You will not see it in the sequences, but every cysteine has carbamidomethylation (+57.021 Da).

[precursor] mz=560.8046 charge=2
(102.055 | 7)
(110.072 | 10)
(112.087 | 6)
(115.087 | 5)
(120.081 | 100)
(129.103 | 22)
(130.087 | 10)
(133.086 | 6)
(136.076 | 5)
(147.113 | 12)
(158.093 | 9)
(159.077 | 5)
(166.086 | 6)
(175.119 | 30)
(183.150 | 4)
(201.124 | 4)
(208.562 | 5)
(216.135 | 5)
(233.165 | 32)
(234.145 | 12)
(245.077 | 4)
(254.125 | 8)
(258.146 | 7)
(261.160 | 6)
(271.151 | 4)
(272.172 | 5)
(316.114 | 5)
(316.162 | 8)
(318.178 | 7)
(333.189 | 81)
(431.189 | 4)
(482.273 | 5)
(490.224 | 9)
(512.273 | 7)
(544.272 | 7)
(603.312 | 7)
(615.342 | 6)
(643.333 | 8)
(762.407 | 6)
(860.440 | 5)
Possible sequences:
  FISAVLGDNGK (prob. 0.99)
PTMs: none; Theoretical neutral mass: 1119.5924 Da; Error: +2.0 ppm; Explained intensity: 44%; Backbone bonds with an ion: 5 of 10; Source protein: Profilin (NCU06397, V5IQ46); Protein positions: 46-56; Order not fixed by the main ion series: F1-I2, S3-V5, G7-D8, N9-G10
Peak assignments:
immonium F 120.081
y1-H2O 129.103
y1-NH3 130.087
y1 147.113
a2 233.165
int. SAV 258.146
b2 261.160
y3 318.178
y5 490.224
y6 603.312
y9 860.440

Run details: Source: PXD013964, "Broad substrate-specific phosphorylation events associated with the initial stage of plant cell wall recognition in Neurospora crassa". The sample material stems from Neurospora crassa. enzyme=trypsin. Acquired on Q Exactive.